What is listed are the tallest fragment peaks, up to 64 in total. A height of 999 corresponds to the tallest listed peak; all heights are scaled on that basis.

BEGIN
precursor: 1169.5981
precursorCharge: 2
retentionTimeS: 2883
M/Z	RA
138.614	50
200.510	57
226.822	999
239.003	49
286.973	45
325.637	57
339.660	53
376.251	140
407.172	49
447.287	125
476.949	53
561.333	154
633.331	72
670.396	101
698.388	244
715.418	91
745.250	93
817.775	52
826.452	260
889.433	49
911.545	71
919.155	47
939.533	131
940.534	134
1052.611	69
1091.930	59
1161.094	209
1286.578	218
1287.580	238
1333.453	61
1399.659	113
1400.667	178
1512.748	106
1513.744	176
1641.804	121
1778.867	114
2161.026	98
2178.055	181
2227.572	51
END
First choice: (+304.21)-AANHQIIGSSQMYATAQSR, fairly high
Molecular formula: C92[13C]7H161N29[15N]2O32S
Calculated monoisotopic mass: 2337.1820 Da
Precursor error: -0.2 ppm
Intensity explained: 53%
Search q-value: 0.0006
Residues the ladder does not order: G8-Y13, A14-R19
Fragment ions:
m/z 376.25: b1+
m/z 447.29: b2+
m/z 561.33: b3+
m/z 633.33: y6+
m/z 670.40: a4+
m/z 698.39: b4+
m/z 826.45: b5+
m/z 889.43: y16++
m/z 939.53: b6+
m/z 940.53: b6+ 13C
m/z 1052.61: b7+
m/z 1161.09: p-NH3++
m/z 1286.58: y12+
m/z 1287.58: y12+ 13C
m/z 1399.66: y13+
m/z 1400.67: y13+ 13C
m/z 1512.75: y14+
m/z 1513.74: y14+ 13C

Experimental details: Peptides were generated by digestion with trypsin. Run on Orbitrap Fusion Lumos.